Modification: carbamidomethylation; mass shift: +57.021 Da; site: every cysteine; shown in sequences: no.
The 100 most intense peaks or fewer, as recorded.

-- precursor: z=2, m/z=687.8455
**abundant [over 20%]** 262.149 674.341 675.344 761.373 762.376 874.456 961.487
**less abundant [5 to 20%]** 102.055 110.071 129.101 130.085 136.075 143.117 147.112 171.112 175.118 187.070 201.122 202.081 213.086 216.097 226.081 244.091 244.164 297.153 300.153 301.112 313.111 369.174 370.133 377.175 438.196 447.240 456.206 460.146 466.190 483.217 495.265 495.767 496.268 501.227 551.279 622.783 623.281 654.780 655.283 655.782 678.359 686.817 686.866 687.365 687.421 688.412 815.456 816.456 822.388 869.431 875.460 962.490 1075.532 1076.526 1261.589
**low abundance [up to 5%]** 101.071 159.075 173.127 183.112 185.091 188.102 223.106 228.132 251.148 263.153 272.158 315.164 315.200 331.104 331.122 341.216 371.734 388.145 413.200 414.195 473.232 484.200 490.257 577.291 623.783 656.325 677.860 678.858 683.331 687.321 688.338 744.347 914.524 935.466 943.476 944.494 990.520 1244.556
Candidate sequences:
- LGENSLSPSLDSR [0.99]
Calculated monoisotopic mass: 1373.6787 Da
Precursor mass error: -1.6 ppm
Share of listed intensity explained: 68%
Bond coverage: 12 of 12
Organism: Sparus aurata
Assignments:
ion	m/z
immonium E	102.055
a2	143.117
int(GE-CO)	159.075
b2	171.112
int(SL-CO)	173.127
y1	175.118
int(SL-H2O)	183.112
int(SP)	185.091
int(GE)	187.070
int(SL)	201.122
int(NS)	202.081
int(EN-CO)	216.097
int(EN-H2O)	226.081
int(EN)	244.091
y2	262.149
y2 iso1	263.153
a3	272.158
int(NSL-H2O)	297.153
b3	300.153
int(GEN)	301.112
int(ENS-H2O)	313.111
int(NSL)	315.164
int(ENS)	331.122
y3	377.175
int(GENS)	388.145
int(PSLD)	413.200
b4	414.195
y4-NH3	473.232
b5-H2O	483.217
b5-NH3	484.200
y4	490.257
b5	501.227
y5	577.291
y12-NH3²⁺	622.783
y12-NH3²⁺ iso1	623.281
y12-NH3²⁺ iso2	623.783
y6-H2O	656.325
y6	674.341
y6 iso1	675.344
b7-H2O	683.331
y7-NH3	744.347
y7	761.373
y7 iso1	762.376
y8	874.456
y8 iso1	875.460
y9-H2O	943.476
y9	961.487
y9 iso1	962.490
y10	1075.532
y12-NH3	1244.556
y12	1261.589

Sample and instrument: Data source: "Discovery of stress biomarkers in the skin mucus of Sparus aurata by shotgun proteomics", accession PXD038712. Sample: Sparus aurata. Sample conditions: material: skin mucus; treatment: repeated net-handling. Protease used: trypsin. The mass spectrometer used for acquisition was Q Exactive.